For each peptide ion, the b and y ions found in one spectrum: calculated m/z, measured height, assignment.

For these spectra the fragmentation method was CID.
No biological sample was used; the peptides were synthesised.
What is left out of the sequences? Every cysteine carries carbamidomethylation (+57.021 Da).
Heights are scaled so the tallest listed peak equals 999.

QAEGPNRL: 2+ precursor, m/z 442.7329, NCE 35
m/z = 132.102 int = 50 ann = y1; m/z = 200.103 int = 100 ann = b2;
m/z = 250.153 int = 60 ann = y4 2+; m/z = 278.664 int = 120 ann = y5 2+;
m/z = 288.203 int = 220 ann = y2; m/z = 329.146 int = 140 ann = b3;
m/z = 343.185 int = 410 ann = y6 2+; m/z = 377.186 int = 90 ann = b7 2+;
m/z = 378.704 int = 20 ann = y7 2+; m/z = 386.167 int = 50 ann = b4;
m/z = 402.246 int = 120 ann = y3; m/z = 499.299 int = 629 ann = y4;
m/z = 556.320 int = 999 ann = y5; m/z = 685.363 int = 300 ann = y6;
m/z = 753.364 int = 20 ann = b7; m/z = 756.400 int = 20 ann = y7

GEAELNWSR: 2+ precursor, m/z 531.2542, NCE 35
m/z = 175.119 int = 60 ann = y1; m/z = 187.071 int = 260 ann = b2;
m/z = 258.108 int = 240 ann = b3; m/z = 262.151 int = 360 ann = y2;
m/z = 338.182 int = 20 ann = y5 2+; m/z = 387.151 int = 310 ann = b4;
m/z = 402.704 int = 110 ann = y6 2+; m/z = 438.222 int = 539 ann = y7 2+;
m/z = 448.230 int = 589 ann = y3; m/z = 500.235 int = 659 ann = b5;
m/z = 502.743 int = 300 ann = y8 2+; m/z = 562.273 int = 999 ann = y4;
m/z = 614.278 int = 140 ann = b6; m/z = 675.357 int = 849 ann = y5;
m/z = 800.357 int = 150 ann = b7; m/z = 804.400 int = 430 ann = y6;
m/z = 875.437 int = 599 ann = y7; m/z = 887.389 int = 60 ann = b8

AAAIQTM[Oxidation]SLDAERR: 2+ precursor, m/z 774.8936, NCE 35
m/z = 327.203 int = 30 ann = b4; m/z = 331.220 int = 280 ann = y2;
m/z = 455.261 int = 40 ann = b5; m/z = 460.263 int = 20 ann = y3;
m/z = 497.243 int = 20 ann = y8 2+; m/z = 531.300 int = 999 ann = y4;
m/z = 547.767 int = 20 ann = y9 2+; m/z = 556.309 int = 60 ann = b6;
m/z = 611.796 int = 50 ann = y10 2+; m/z = 646.327 int = 100 ann = y5;
m/z = 668.338 int = 50 ann = y11 2+; m/z = 687.838 int = 20 ann = b13 2+;
m/z = 703.344 int = 100 ann = b7; m/z = 739.375 int = 60 ann = y13 2+;
m/z = 759.411 int = 50 ann = y6; m/z = 790.376 int = 20 ann = b8;
m/z = 846.443 int = 30 ann = y7; m/z = 903.460 int = 50 ann = b9;
m/z = 1018.487 int = 370 ann = b10; m/z = 1089.525 int = 10 ann = b11;
m/z = 1218.567 int = 60 ann = b12; m/z = 1374.668 int = 90 ann = b13

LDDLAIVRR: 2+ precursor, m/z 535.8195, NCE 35
m/z = 175.119 int = 70 ann = y1; m/z = 229.118 int = 30 ann = b2;
m/z = 272.190 int = 20 ann = y4 2+; m/z = 307.708 int = 40 ann = y5 2+;
m/z = 331.220 int = 10 ann = y2; m/z = 344.145 int = 90 ann = b3;
m/z = 364.250 int = 819 ann = y6 2+; m/z = 421.764 int = 999 ann = y7 2+;
m/z = 430.288 int = 50 ann = y3; m/z = 457.229 int = 20 ann = b4;
m/z = 479.277 int = 60 ann = y8 2+; m/z = 543.373 int = 30 ann = y4;
m/z = 614.410 int = 60 ann = y5; m/z = 896.520 int = 110 ann = b8

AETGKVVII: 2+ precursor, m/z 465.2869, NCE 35
m/z = 201.087 int = 281 ann = b2; m/z = 245.186 int = 250 ann = y2;
m/z = 302.135 int = 62 ann = b3; m/z = 365.247 int = 31 ann = y7 2+;
m/z = 399.740 int = 406 ann = b8 2+; m/z = 487.251 int = 31 ann = b5;
m/z = 586.320 int = 62 ann = b6; m/z = 628.439 int = 94 ann = y6;
m/z = 685.388 int = 437 ann = b7; m/z = 729.487 int = 656 ann = y7;
m/z = 798.472 int = 999 ann = b8

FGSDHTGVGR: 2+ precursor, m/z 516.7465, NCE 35
m/z = 175.119 int = 95 ann = y1; m/z = 205.097 int = 95 ann = b2;
m/z = 232.140 int = 285 ann = y2; m/z = 272.611 int = 190 ann = b5 2+;
m/z = 292.129 int = 95 ann = b3; m/z = 313.672 int = 333 ann = y6 2+;
m/z = 331.209 int = 95 ann = y3; m/z = 371.186 int = 190 ann = y7 2+;
m/z = 388.230 int = 856 ann = y4; m/z = 407.156 int = 428 ann = b4;
m/z = 414.702 int = 809 ann = y8 2+; m/z = 443.212 int = 999 ann = y9 2+;
m/z = 489.278 int = 951 ann = y5; m/z = 544.215 int = 380 ann = b5;
m/z = 626.337 int = 904 ann = y6; m/z = 645.263 int = 333 ann = b6;
m/z = 702.284 int = 95 ann = b7; m/z = 741.364 int = 190 ann = y7;
m/z = 801.353 int = 285 ann = b8; m/z = 828.396 int = 143 ann = y8;
m/z = 858.374 int = 143 ann = b9; m/z = 885.417 int = 95 ann = y9

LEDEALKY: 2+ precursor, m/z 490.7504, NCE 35
m/z = 182.081 int = 330 ann = y1; m/z = 243.134 int = 390 ann = b2;
m/z = 310.176 int = 260 ann = y2; m/z = 358.161 int = 80 ann = b3;
m/z = 369.687 int = 10 ann = y6 2+; m/z = 400.213 int = 70 ann = b7 2+;
m/z = 423.260 int = 140 ann = y3; m/z = 558.241 int = 90 ann = b5;
m/z = 623.340 int = 100 ann = y5; m/z = 671.325 int = 320 ann = b6;
m/z = 738.367 int = 999 ann = y6; m/z = 799.420 int = 410 ann = b7;
m/z = 867.409 int = 110 ann = y7

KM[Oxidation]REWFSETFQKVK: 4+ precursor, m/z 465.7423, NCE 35
m/z = 147.113 int = 82 ann = y1; m/z = 216.623 int = 33 ann = b3 2+;
m/z = 246.181 int = 82 ann = y2; m/z = 251.671 int = 16 ann = y4 2+;
m/z = 276.138 int = 33 ann = b2; m/z = 281.144 int = 16 ann = b4 2+;
m/z = 298.815 int = 16 ann = b6 3+; m/z = 322.847 int = 16 ann = y8 3+;
m/z = 325.205 int = 197 ann = y5 2+; m/z = 370.839 int = 16 ann = b8 3+;
m/z = 371.869 int = 33 ann = y9 3+; m/z = 374.276 int = 229 ann = y3;
m/z = 375.729 int = 590 ann = y6 2+; m/z = 432.239 int = 98 ann = b3;
m/z = 433.896 int = 65 ann = y10 3+; m/z = 440.250 int = 49 ann = y7 2+;
m/z = 447.718 int = 246 ann = b6 2+; m/z = 453.545 int = 180 ann = b10 3+;
m/z = 476.910 int = 33 ann = y11 3+; m/z = 483.766 int = 82 ann = y8 2+;
m/z = 491.234 int = 115 ann = b7 2+; m/z = 502.335 int = 737 ann = y4;
m/z = 528.944 int = 49 ann = y12 3+; m/z = 538.929 int = 98 ann = b12 3+;
m/z = 555.755 int = 868 ann = b8 2+; m/z = 557.301 int = 229 ann = y9 2+;
m/z = 561.281 int = 33 ann = b4; m/z = 571.952 int = 606 ann = b13 3+;
m/z = 577.956 int = 802 ann = y13 3+; m/z = 606.279 int = 999 ann = b9 2+;
m/z = 649.403 int = 279 ann = y5; m/z = 650.340 int = 164 ann = y10 2+;
m/z = 679.814 int = 229 ann = b10 2+; m/z = 714.862 int = 16 ann = y11 2+;
m/z = 743.843 int = 98 ann = b11 2+; m/z = 750.451 int = 49 ann = y6;
m/z = 807.890 int = 98 ann = b12 2+

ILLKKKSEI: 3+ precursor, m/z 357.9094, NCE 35
m/z = 227.175 int = 50 ann = b2; m/z = 340.259 int = 30 ann = b3;
m/z = 348.177 int = 10 ann = y3; m/z = 366.734 int = 30 ann = y6 2+;
m/z = 423.276 int = 769 ann = y7 2+; m/z = 470.813 int = 120 ann = b8 2+;
m/z = 479.818 int = 999 ann = y8 2+; m/z = 604.366 int = 10 ann = y5

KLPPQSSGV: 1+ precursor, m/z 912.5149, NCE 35
m/z = 574.283 int = 40 ann = y6; m/z = 671.336 int = 999 ann = y7;
m/z = 738.414 int = 20 ann = b7; m/z = 784.420 int = 70 ann = y8

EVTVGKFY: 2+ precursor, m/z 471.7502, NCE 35
m/z = 182.081 int = 170 ann = y1; m/z = 229.118 int = 70 ann = b2;
m/z = 329.150 int = 140 ann = y2; m/z = 330.166 int = 40 ann = b3;
m/z = 357.695 int = 270 ann = y6 2+; m/z = 429.234 int = 30 ann = b4;
m/z = 457.245 int = 80 ann = y3; m/z = 514.266 int = 999 ann = y4;
m/z = 613.334 int = 140 ann = y5; m/z = 614.351 int = 60 ann = b6;
m/z = 714.382 int = 280 ann = y6; m/z = 761.419 int = 70 ann = b7